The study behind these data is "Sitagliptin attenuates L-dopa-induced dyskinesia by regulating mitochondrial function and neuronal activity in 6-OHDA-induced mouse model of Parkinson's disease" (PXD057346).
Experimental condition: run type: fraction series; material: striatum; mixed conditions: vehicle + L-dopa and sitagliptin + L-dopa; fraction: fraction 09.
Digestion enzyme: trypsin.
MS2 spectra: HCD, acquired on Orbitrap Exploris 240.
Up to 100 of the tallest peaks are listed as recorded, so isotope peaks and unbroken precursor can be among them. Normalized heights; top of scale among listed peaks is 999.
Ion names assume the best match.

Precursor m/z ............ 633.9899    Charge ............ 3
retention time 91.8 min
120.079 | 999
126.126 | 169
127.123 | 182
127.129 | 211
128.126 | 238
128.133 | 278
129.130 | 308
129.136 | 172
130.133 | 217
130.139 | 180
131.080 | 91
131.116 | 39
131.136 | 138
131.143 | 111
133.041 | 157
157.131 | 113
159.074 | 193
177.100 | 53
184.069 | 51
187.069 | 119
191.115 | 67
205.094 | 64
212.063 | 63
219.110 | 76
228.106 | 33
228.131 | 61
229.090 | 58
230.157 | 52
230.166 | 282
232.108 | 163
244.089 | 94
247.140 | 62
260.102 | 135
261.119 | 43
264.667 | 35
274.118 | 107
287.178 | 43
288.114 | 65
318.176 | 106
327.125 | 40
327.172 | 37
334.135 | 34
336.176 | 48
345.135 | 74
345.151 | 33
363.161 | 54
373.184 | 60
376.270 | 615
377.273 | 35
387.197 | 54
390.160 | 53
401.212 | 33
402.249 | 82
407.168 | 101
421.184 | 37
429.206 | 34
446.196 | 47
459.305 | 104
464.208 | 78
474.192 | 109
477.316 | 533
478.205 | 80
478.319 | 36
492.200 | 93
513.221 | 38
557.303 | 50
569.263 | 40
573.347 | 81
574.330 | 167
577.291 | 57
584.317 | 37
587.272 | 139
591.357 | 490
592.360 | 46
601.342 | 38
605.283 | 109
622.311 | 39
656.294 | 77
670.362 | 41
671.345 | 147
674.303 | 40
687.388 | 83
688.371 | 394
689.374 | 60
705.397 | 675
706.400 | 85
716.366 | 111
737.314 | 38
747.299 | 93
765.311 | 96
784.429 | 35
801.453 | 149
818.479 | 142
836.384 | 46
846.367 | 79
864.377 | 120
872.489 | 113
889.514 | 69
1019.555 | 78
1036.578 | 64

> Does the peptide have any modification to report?
Yes - carbamidomethylation on C7 and a TMT 6/10/11-plex tag on K15.

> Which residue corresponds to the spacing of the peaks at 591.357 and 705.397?
Spacing 114.040 -> asparagine (N), residue mass 114.043.

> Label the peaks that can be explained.
120.079 is F immonium | 126.126 is reporter | 127.123 is reporter | 127.129 is reporter | 128.126 is reporter | 128.133 is reporter | 129.130 is reporter | 129.136 is reporter | 130.133 is reporter | 130.139 is reporter | 131.136 is reporter | 131.143 is reporter | 133.041 is C(cam) immonium | 159.074 is b(2) | 177.100 is internal GF-CO | 187.069 is internal GE | 191.115 is internal FA-CO | 205.094 is internal GF | 219.110 is internal FA | 228.131 is internal IN | 229.090 is internal NN | 230.157 is y(2)-H2O(2+) | 230.166 is intact tag | 232.108 is internal C[Carbamidomethyl]V-CO | 244.089 is internal GEG | 247.140 is internal VF | 260.102 is internal C[Carbamidomethyl]V | 274.118 is internal LC[Carbamidomethyl] | 287.178 is y(3)-H2O(2+) | 288.114 is b(3) | 318.176 is internal GFL | 327.125 is b(4)-H2O | 334.135 is internal EGF | 345.135 is b(4) | 373.184 is internal LC[Carbamidomethyl]V | 376.270 is y(1) | 377.273 is y(1)+i | 407.168 is internal C[Carbamidomethyl]VF | 421.184 is internal FLC[Carbamidomethyl] | 459.305 is y(2)-H2O | 464.208 is a(5) | 474.192 is b(5)-H2O | 477.316 is y(2) | 478.205 is internal GFLC[Carbamidomethyl] | 478.319 is y(2)+i | 492.200 is b(5) | 573.347 is y(3)-H2O | 574.330 is y(3)-NH3 | 577.291 is a(6) | 587.272 is b(6)-H2O | 591.357 is y(3) | 592.360 is y(3)+i | 605.283 is b(6) | 687.388 is y(4)-H2O | 688.371 is y(4)-NH3 | 689.374 is y(4)-NH3+i | 705.397 is y(4) | 706.400 is y(4)+i | 737.314 is a(7) | 747.299 is b(7)-H2O | 765.311 is b(7) | 801.453 is y(5)-NH3 | 818.479 is y(5) | 836.384 is a(8) | 846.367 is b(8)-H2O | 864.377 is b(8) | 872.489 is y(6)-NH3 | 889.514 is y(6) | 1019.555 is y(7)-NH3 | 1036.578 is y(7)

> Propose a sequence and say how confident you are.
TGEGFLC[Carbamidomethyl]VFAINNTK[TMT6plex]
Assignment confidence: 0.99

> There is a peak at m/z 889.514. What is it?
The m/z 889.514 peak is y(6), meaning the last 6 residues (AINNTK), charge 1+.

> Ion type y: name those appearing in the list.
y1, y2, y3, y4, y5, y6 and y7.

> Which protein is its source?
GTPase KRas (Kras, P32883), residues 74 to 88 (other genes whose proteins hold it: 4).

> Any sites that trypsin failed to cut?
There are none.